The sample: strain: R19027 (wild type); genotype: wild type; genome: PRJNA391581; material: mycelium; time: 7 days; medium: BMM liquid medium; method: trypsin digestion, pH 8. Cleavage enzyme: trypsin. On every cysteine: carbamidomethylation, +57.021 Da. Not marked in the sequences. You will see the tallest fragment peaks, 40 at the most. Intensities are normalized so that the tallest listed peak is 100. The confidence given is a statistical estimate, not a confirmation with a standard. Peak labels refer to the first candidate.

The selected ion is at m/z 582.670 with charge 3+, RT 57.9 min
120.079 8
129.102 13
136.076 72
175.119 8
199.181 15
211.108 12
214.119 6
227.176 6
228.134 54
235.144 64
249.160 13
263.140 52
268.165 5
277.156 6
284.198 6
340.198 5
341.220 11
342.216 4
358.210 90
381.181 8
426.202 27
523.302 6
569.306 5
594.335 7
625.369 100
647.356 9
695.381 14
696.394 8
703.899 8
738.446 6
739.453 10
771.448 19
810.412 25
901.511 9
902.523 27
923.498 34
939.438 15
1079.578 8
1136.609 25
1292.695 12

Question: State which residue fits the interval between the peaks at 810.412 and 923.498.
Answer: Spacing 113.086 -> leucine or isoleucine (L/I), residue mass 113.084.

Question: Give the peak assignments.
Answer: 175.119 y1 +R; 523.302 y4 +GYK; 594.335 y5 +A; 695.381 y6 +T; 810.412 y7 +D; 923.498 y8 +L; 1079.578 y10 +GV; 1136.609 y11 +G; 1292.695 y13 +GV; 228.134 b2 +VQ; 341.220 b3 +I; 211.108 b2-NH3; 214.119 internal-GVG; 284.198 internal-IIG; 136.076 imm. Y

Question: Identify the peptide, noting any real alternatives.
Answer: {"VQIIGVGGVLDTAGYKR": "99%"}